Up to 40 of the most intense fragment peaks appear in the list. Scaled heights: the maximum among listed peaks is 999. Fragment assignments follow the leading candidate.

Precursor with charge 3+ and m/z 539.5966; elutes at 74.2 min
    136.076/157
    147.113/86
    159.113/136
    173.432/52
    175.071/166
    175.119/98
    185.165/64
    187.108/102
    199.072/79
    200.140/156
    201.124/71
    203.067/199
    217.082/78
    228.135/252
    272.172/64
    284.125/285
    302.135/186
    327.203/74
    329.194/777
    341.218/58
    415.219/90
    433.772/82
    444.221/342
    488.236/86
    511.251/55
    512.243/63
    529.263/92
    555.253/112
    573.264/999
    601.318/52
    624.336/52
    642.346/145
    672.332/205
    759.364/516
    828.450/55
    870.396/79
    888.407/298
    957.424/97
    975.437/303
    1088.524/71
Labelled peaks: int(SV-CO) (159.113) | a2 (175.071) | y1 (175.119) | int(SV) (187.108) | int(SE-H2O) (199.072) | int(IN-CO) (200.140) | int(LS) (201.124) | b2 (203.067) | int(SE) (217.082) | int(IN) (228.135) | y2 (272.172) | b3-H2O (284.125) | b3 (302.135) | int(VIN) (327.203) | y3 (329.194) | int(INL) (341.218) | b4 (415.219) | y4 (444.221) | b5-H2O (511.251) | b5 (529.263) | y5-H2O (555.253) | y5 (573.264) | b6-H2O (624.336) | b6 (642.346) | y6 (672.332) | y7 (759.364) | y8-H2O (870.396) | y8 (888.407) | y9-H2O (957.424) | y9 (975.437) | y10 (1088.524)
ID: DSVINLSESVEDGPR
How sure: near certain
Mods: none; Calculated monoisotopic mass: 1615.7689 Da; Error: -0.6 ppm; Backbone bonds with an ion: 13 of 14; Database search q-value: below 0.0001; Protein's organism: Mus musculus; Precursor neutral mass: 1615.768 Da; Stretches of unproven order: D1-S2

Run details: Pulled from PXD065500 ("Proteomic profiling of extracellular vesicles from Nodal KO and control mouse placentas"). The sample material stems from Mus musculus. The proteins had been digested by trypsin. Measurements were performed with Orbitrap Fusion as the instrument.